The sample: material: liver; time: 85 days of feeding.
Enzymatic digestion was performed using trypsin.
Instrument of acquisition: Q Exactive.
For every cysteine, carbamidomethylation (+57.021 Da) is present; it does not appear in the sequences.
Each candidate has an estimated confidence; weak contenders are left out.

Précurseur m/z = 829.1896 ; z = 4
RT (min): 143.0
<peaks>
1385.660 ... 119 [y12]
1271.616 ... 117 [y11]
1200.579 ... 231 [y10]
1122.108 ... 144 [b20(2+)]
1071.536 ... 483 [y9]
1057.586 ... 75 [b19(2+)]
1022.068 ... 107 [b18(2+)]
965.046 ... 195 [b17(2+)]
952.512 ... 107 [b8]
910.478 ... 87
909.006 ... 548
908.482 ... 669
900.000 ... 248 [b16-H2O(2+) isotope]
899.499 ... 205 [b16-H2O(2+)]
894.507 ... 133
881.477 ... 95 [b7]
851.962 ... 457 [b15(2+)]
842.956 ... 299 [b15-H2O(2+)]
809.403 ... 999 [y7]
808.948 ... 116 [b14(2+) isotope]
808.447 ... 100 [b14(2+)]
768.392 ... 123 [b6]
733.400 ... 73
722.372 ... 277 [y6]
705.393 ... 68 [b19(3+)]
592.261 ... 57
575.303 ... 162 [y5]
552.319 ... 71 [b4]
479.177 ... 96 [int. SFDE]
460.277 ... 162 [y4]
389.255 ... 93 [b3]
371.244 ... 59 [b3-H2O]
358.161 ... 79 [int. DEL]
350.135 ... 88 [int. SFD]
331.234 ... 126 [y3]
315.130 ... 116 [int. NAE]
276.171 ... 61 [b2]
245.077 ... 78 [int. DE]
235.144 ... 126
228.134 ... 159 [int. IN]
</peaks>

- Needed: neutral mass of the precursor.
  3312.729 Da, which is the difference m/z − 1.00728 multiplied by 4.

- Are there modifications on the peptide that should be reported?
  No, nothing to report.

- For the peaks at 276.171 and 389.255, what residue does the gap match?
  Delta = 113.084; match: leucine or isoleucine (L/I) (residue mass 113.084).

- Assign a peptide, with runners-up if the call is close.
  KFIYTDIAPRPELASIINAEYVSFDELAK
Confidence: firm, 99%

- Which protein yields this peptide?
  Glyoxylate reductase/hydroxypyruvate reductase (grhprb, A0A8C4IWT2), residues 210 to 238.

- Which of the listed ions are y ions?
  y3, y4, y5, y6, y7, y9, y10, y11 and y12.

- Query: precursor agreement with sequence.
  Calc. m/z 829.1893, error +0.3 ppm.

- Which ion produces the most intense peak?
  The peak at m/z 809.403 belongs to y7, i.e. the last 7 residues (SFDELAK), charge 1+.